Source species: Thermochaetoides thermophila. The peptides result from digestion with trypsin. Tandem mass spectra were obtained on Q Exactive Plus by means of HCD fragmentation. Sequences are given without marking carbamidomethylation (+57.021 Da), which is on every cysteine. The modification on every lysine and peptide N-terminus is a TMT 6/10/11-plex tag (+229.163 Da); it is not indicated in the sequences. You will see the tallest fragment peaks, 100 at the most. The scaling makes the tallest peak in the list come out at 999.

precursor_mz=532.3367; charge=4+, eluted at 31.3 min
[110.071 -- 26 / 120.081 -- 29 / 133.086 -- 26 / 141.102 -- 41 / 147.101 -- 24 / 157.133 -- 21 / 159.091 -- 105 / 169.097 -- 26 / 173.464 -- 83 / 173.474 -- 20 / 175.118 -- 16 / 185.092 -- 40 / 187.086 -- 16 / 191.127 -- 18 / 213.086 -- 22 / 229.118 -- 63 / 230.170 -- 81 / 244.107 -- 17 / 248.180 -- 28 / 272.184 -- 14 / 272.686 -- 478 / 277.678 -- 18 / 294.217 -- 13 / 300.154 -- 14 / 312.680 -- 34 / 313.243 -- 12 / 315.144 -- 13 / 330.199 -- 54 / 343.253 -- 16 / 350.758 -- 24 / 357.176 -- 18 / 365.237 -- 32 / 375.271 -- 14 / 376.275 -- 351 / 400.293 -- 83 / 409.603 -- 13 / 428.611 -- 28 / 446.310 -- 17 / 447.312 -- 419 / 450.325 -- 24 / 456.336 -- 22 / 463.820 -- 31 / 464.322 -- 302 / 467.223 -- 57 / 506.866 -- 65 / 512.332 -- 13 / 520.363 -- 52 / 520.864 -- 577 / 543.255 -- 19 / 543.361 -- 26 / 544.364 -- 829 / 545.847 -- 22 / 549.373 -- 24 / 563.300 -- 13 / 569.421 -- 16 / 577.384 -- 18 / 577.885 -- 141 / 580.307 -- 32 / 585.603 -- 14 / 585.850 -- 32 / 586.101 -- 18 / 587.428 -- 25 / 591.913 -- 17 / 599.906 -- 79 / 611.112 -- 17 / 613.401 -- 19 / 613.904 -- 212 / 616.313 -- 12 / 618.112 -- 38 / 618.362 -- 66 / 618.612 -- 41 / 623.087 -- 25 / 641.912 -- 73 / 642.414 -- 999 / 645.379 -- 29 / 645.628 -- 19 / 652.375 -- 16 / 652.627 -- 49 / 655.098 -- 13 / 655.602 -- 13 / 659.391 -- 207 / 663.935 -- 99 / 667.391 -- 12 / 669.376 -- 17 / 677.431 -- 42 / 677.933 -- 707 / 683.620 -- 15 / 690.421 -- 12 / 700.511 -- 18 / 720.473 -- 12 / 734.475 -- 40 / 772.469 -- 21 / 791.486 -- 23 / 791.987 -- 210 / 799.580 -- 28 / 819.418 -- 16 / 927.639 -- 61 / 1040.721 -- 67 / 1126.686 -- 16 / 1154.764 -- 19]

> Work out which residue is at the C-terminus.
K, that is, lysine.

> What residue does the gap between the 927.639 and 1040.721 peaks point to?
The interval measures 113.082 and matches leucine or isoleucine (L/I), residue mass 113.084.

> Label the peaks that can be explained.
376.275 y1; 447.312 y2; 544.364 y3; 272.686 y3^2; 659.391 y4; 330.199 y4^2; 772.469 y5; 587.428 b1; 294.217 b1^2; 700.511 b2; 350.758 b2^2; 799.580 b3; 400.293 b3^2; 927.639 b4; 464.322 b4^2; 1040.721 b5; 520.864 b5^2; 613.904 b6^2; 642.414 b7^2; 677.933 b8^2; 734.475 b9^2; 791.987 b10^2; 141.102 int(PA-CO); 169.097 int(PA); 185.092 int(DP-CO); 213.086 int(DP); 229.118 int(ID); 244.107 int(WG); 300.154 int(AID); 315.144 int(WGA); 357.176 int(GAID); 159.091 immonium W; 230.170 cleaved tag

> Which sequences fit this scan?
KLVQLWGAIDPAK (very strong)